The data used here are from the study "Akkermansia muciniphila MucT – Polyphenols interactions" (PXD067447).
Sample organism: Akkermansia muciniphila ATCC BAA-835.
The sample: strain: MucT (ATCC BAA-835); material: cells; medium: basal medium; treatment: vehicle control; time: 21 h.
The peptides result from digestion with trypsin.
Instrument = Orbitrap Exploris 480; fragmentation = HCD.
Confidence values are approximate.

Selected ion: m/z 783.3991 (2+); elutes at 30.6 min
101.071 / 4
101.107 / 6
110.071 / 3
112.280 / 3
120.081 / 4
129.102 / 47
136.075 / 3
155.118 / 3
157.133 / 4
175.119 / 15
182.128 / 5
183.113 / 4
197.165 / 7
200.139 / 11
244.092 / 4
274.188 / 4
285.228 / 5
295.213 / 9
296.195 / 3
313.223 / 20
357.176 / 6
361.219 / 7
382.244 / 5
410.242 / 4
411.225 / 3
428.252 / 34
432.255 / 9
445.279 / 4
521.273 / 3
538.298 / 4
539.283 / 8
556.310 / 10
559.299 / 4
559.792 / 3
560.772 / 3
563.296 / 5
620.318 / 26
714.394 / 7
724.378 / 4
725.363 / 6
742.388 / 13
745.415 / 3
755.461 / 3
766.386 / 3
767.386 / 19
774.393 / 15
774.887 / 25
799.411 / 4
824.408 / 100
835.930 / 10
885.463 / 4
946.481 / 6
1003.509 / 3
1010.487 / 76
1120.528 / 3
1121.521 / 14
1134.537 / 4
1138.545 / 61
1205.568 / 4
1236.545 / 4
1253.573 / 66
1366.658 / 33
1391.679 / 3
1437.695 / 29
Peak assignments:
824.408 y8
1010.487 y9
1253.573 y11
1138.545 y10
428.252 b4
1366.658 y12
1437.695 y13
620.318 y6
774.887 parent-NH3^2
313.223 b3
767.386 y7
175.119 y1
774.393 parent-H2O^2
1121.521 y10-NH3
742.388 b6
200.139 b2
556.310 b5
295.213 b3-H2O
432.255 y4
539.283 b5-NH3
361.219 y3
714.394 a6
101.107 a1
357.176 IDQ internal
946.481 b8
725.363 b6-NH3
182.128 b2-H2O
285.228 a3
563.296 y5
183.113 b2-NH3
799.411 b7
538.298 b5-H2O
410.242 b4-H2O
101.071 imm Q
1236.545 y11-NH3
274.188 y2
244.092 DQ internal
724.378 b6-H2O
1205.568 b11
120.081 imm F
1134.537 b10
411.225 b4-NH3
296.195 b3-NH3
1120.528 y10-H2O
1391.679 b13
560.772 y10-H2O^2
1003.509 b9
Leading candidate: KAIDQWGFGMASVR (near certain, 99%)
Chemical formula: C70H108N20O19S
Calculated mass: 1564.7820 Da
Precursor error: +1.0 ppm
Intensity explained: 86%
Neutral mass: 1564.784 Da
Order not fixed by the main ion series: none